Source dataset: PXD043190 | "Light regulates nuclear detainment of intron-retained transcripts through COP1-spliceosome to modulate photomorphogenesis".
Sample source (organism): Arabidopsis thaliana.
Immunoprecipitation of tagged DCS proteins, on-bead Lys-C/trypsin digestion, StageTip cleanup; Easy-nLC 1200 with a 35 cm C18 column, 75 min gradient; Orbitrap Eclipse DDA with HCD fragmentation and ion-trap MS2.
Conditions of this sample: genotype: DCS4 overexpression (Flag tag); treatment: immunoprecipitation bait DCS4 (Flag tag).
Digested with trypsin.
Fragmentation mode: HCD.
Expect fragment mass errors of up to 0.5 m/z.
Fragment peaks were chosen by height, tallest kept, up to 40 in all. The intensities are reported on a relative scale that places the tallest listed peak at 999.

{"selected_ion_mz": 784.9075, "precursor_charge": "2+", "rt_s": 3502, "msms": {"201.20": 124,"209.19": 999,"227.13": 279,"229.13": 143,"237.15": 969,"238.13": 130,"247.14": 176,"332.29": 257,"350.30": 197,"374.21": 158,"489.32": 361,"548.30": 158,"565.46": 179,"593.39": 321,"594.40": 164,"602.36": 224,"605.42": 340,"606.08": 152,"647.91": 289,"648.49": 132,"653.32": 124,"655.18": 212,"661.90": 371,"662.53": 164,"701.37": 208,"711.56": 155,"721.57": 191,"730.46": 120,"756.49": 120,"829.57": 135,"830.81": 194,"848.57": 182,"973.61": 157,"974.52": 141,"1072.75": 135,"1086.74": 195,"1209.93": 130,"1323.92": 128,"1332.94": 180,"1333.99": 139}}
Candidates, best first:
* HVLGWKPEFDLVE | 99%
Modifications: none; Chemical formula: C75H109N17O20; Mass error: -1.9 ppm; Matched intensity: 54%; Backbone bonds with an ion: 7 of 12
Marked peaks: 209.19 = a2, 229.13 = y2-H2O, 237.15 = b2, 247.14 = y2, 332.29 = b3-H2O, 350.30 = b3, 565.46 = a5, 593.39 = b5, 594.40 = b5 isotope, 605.42 = b10++, 661.90 = b11++, 711.56 = b12++, 721.57 = b6, 848.57 = y7, 1332.94 = y11, 1333.99 = y11 isotope